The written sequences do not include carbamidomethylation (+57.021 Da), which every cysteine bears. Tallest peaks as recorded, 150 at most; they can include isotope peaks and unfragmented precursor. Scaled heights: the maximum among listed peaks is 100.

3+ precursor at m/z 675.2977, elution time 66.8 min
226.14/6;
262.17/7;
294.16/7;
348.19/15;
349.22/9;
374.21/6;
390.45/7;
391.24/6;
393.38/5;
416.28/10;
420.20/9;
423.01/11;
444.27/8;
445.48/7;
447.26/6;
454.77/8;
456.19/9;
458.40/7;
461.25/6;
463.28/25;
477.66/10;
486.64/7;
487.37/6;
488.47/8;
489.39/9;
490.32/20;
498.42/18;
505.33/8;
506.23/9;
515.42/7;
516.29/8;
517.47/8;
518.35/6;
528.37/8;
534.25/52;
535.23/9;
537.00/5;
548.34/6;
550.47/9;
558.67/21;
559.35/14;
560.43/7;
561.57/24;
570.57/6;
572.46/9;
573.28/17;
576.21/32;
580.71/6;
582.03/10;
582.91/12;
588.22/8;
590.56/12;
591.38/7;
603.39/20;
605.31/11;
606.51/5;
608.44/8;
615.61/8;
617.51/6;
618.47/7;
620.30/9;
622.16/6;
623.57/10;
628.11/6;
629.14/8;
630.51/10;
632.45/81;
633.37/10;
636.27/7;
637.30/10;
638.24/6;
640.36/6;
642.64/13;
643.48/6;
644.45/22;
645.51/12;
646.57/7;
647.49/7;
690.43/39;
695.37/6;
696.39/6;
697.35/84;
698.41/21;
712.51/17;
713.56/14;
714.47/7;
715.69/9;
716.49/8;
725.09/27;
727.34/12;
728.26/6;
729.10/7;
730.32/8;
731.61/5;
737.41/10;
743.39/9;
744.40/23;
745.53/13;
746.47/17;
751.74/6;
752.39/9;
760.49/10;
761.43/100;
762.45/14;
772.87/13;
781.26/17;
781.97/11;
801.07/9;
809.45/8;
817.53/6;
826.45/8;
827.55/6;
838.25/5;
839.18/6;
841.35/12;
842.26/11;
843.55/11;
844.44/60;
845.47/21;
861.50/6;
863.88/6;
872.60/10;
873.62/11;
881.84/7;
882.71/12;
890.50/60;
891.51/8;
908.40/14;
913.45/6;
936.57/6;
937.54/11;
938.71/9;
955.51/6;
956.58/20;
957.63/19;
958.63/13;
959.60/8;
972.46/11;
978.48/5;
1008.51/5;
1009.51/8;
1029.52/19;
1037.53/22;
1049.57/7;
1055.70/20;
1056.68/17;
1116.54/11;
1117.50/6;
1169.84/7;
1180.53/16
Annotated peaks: 348.19 y(3) +SNK | 463.28 y(4) +D | 534.25 y(5) +A | 697.35 y(6) +Y | 844.44 y(7) +F | 972.46 y(8) +Q | 1029.52 y(9) +G | 515.42 y(9)^2 | 1116.54 y(10) +S | 632.45 y(11)^2 +F | 696.39 y(12)^2 +Q | 725.09 y(13)^2 +G | 760.49 y(14)^2 +A | 817.53 y(15)^2 +N | 262.17 b(2) +FN | 505.33 b(4) +EN | 576.21 b(5) +A | 761.43 b(7) +GQ | 908.40 b(8) +F | 498.42 b(9)^2 +S | 1180.53 b(11) +GQ | 516.29 y(5)-H2O | 826.45 y(7)-H2O | 374.21 b(3)-NH3 | 743.39 b(7)-H2O | 890.50 b(8)-H2O | 535.23 y(5) 13C | 698.41 y(6) 13C | 762.45 b(7) 13C | 827.55 y(7)-H2O 13C | 845.47 y(7) 13C | 891.51 b(8)-H2O 13C | 1117.50 y(10) 13C
Leading candidate: FNENAGQFSGQFYADSNK (confident)
Modified residues: none
Calculated mass: 2022.8708 Da
Matched intensity: 40%
Protein's organism: Mesomycoplasma hyopneumoniae
Measured neutral mass: 2022.871 Da
Order not shown by the fragments: F1-N2, S16-K18

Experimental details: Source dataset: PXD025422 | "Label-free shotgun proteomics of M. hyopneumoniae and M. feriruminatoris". Species in the dataset: Mesomycoplasma hyopneumoniae 232 and Mycoplasma feriruminatoris. Sample details: strain: 232; material: cells; medium: Hayflick medium without glucose with 0.5% sodium pyruvate; time: 48 h growth. Digestion enzyme: trypsin. MS2 spectra: CID, acquired on LTQ Orbitrap Velos. Fragment m/z values are accurate only to about 0.5.